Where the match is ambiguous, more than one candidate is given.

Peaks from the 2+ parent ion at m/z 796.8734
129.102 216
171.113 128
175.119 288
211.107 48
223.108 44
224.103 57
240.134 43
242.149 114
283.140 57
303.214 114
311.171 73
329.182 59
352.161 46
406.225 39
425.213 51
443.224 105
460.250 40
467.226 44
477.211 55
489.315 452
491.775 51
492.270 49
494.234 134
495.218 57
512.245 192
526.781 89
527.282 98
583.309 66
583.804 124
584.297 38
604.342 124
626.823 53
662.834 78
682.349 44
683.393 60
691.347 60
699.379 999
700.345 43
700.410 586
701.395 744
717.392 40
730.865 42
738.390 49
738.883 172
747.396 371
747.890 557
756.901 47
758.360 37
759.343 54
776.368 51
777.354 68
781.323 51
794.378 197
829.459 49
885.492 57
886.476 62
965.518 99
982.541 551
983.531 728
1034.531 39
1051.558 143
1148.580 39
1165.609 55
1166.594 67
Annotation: -
Assignment: not identified
Precursor neutral mass: 1591.732 Da

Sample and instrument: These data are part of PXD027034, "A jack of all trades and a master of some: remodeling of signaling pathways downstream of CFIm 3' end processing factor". Organism of origin: Homo sapiens. The sample: material: cultured cells (cell line). Data were collected on Q Exactive HF.